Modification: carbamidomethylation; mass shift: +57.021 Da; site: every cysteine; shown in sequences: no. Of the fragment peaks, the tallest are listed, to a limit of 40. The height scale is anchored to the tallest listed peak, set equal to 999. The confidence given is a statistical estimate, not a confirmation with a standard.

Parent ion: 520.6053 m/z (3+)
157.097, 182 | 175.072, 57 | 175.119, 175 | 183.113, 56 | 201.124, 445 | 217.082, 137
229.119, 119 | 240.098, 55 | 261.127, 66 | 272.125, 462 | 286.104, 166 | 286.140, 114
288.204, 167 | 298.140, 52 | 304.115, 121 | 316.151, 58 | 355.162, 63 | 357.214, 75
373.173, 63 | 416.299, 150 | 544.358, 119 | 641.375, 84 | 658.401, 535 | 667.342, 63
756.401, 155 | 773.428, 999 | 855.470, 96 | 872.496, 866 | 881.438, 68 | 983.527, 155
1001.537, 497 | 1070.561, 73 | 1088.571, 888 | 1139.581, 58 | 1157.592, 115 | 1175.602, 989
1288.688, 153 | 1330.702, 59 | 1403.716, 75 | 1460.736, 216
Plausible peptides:
1. VGDLSSEVDNQKLR: confident
Mods: none
Formula: C64H110N20O25
Precursor mass error: -0.7 ppm
Matched intensity: 94%
Cleavages seen: 13 of 13
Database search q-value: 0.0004
From protein: Cytotoxic granule-associated RNA binding protein tiar-1 (tiar-1, Q95QV8)
Location: 139-152
Measured neutral mass: 1558.794 Da
Termini: one end was not made by the enzyme
Peak labels:
157.097, 182 b(2) | 175.072, 57 int(SS) | 175.119, 175 y(1) | 183.113, 56 int(LS-18) | 201.124, 445 int(LS) | 217.082, 137 int(SE)
229.119, 119 int(DL) | 240.098, 55 n/a | 261.127, 66 n/a | 272.125, 462 b(3) | 286.104, 166 int(SSE-18) | 286.140, 114 int(GDL)
288.204, 167 y(2) | 298.140, 52 int(DLS-18) | 304.115, 121 int(SSE) | 316.151, 58 int(DLS) | 355.162, 63 n/a | 357.214, 75 n/a
373.173, 63 int(GDLS) | 416.299, 150 y(3) | 544.358, 119 y(4) | 641.375, 84 y(5)-17 | 658.401, 535 y(5) | 667.342, 63 n/a
756.401, 155 y(6)-17 | 773.428, 999 y(6) | 855.470, 96 y(7)-17 | 872.496, 866 y(7) | 881.438, 68 n/a | 983.527, 155 y(8)-18
1001.537, 497 y(8) | 1070.561, 73 y(9)-18 | 1088.571, 888 y(9) | 1139.581, 58 n/a | 1157.592, 115 y(10)-18 | 1175.602, 989 y(10)
1288.688, 153 y(11) | 1330.702, 59 n/a | 1403.716, 75 y(12) | 1460.736, 216 y(13)

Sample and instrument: Species of origin: Caenorhabditis elegans. Digestion: chymotrypsin.